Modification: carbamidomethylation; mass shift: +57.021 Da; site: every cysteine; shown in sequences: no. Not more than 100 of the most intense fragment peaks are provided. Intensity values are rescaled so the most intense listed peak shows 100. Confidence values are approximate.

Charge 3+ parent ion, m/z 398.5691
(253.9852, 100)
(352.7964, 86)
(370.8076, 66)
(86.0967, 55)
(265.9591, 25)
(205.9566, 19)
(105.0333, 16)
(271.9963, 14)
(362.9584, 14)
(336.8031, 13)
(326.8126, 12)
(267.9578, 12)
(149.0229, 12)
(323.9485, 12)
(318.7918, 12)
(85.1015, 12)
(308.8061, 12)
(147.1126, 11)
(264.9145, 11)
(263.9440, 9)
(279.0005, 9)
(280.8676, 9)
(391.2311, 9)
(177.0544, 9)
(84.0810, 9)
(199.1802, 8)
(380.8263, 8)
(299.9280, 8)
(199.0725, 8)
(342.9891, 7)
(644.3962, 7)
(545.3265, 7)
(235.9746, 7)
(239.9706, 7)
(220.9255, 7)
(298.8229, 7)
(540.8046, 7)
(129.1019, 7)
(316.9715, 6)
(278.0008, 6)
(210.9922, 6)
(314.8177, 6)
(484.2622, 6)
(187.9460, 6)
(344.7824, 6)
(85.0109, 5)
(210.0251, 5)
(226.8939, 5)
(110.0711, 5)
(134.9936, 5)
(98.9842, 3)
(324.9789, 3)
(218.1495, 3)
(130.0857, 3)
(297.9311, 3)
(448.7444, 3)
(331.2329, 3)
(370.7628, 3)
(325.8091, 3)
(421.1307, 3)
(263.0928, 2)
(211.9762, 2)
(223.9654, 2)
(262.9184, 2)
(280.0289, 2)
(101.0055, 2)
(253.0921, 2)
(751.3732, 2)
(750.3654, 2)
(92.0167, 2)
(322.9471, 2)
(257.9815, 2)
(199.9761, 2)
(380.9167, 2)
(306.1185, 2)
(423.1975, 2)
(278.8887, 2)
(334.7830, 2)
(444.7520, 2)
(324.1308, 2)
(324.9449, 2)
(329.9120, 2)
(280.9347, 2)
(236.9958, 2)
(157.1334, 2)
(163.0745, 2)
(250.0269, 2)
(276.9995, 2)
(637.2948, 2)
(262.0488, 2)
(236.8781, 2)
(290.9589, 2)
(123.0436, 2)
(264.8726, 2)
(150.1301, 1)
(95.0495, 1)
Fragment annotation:
147.1126  y1 +K
218.1495  y2 +A
331.2329  y3 +L
545.3265  y5 +VD
644.3962  y6 +V
391.2311  y7++ +H
448.7444  y8++ +D
484.2622  y9++ +A
540.8046  y10++ +L
129.1019  y1-H2O
130.0857  y1-NH3
199.1802  a2
84.0810  immonium K-NH3
86.0967  immonium L/I
110.0711  immonium H
Best hit: ILADHVVDLAK
Confidence in the match: 0.99
Competing matches: none
Mods: none
Chemical formula: C54H92N14O16
Monoisotopic mass: 1192.6816 Da
Mass error: +3.3 ppm
Bonds covered: 9 of 10
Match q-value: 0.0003
Protein: 50S ribosomal protein L17, putative (Tc00.1047053506743.30, Q4DPQ0)
Location: 94-104
Precursor neutral mass: 1192.685 Da

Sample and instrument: The study's record names Leishmania tarentolae and Trypanosoma cruzi strain CL Brener. Proteins precipitated with ammonium acetate in methanol, trypsin digested, analysed by nanoLC-MS/MS on a Q Exactive Plus with EASY-nLC 1000. Digestion enzyme: trypsin.